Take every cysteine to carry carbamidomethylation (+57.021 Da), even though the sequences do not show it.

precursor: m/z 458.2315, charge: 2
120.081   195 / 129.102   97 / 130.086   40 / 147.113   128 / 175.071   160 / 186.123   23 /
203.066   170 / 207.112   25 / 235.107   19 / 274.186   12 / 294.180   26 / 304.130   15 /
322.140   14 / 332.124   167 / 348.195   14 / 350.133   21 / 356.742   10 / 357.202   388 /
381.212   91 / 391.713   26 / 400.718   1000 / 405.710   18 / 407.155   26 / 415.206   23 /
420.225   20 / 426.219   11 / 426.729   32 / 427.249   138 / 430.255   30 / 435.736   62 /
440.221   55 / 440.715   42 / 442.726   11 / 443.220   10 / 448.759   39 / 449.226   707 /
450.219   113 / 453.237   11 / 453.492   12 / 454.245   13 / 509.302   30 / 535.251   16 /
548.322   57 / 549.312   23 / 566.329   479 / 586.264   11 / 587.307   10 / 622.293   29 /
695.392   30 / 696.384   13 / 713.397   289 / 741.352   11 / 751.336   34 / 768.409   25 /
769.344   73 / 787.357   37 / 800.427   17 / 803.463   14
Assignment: DSFGKSFK - almost certain, 99%
Chemical formula: C42H62N10O13 | Theoretical neutral mass: 914.4498 Da | Error: -1.5 ppm | Matched intensity: 84% | Neutral mass: 914.448 Da
Annotated peaks: 147.113 (y1), 294.180 (y2), 381.212 (y3), 509.302 (y4), 566.329 (y5), 713.397 (y6), 357.202 (y6^2), 800.427 (y7), 400.718 (y7^2), 203.066 (b2), 350.133 (b3), 407.155 (b4), 535.251 (b5), 769.344 (b7), 129.102 (y1-H2O), 130.086 (y1-NH3), 548.322 (y5-H2O), 695.392 (y6-H2O), 348.195 (y6-H2O^2), 391.713 (y7-H2O^2), 332.124 (b3-H2O), 751.336 (b7-H2O), 175.071 (a2), 322.140 (a3), 741.352 (a7), 449.226 (precursor-H2O^2), 186.123 (internal GK), 207.112 (internal SF-CO), 235.107 (internal SF), 420.225 (internal SFGK), 120.081 (immonium F)

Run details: Fragmentation was done with HCD. Sample: chemically synthesised peptides.